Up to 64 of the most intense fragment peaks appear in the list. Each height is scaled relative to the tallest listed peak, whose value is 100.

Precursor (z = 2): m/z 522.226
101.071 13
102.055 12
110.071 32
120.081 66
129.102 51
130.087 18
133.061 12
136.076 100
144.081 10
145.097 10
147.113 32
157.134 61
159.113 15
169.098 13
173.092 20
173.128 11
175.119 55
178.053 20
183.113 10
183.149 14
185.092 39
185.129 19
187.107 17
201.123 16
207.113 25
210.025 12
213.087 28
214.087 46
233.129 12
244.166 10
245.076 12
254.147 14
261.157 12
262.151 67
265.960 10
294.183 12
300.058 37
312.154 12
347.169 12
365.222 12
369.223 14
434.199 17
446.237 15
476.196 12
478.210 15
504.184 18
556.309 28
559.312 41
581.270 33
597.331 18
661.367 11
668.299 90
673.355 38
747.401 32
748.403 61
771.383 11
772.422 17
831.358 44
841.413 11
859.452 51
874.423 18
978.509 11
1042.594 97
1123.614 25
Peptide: DPYSFGDSR (0.99)
Mods: none | Chemical formula: C45H62N12O17 | Calculated mass: 1042.4356 Da | Cleavages seen: 6 of 8 | Species: Mus musculus | Order taken from the database: D1-P2, G6-D7
Fragment matches: y1 175.119, y2 262.151, y4 434.199, y5 581.270, y6 668.299, y7 831.358, b2 213.087, a2 185.092, immonium F 120.081, immonium Y 136.076

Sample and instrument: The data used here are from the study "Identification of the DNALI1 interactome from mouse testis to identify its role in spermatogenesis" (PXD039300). The sample comes from Mus musculus. Sample details: material: testis; genotype: wild type; treatment: anti-DNALI1 immunoprecipitation; extract: anti-DNALI1 immunoprecipitate; method: Orbitrap Fusion HCD DDA. The protease used was trypsin. These are deconvoluted peaks, so an ion of higher charge, the precursor included, can appear at its 1+ m/z.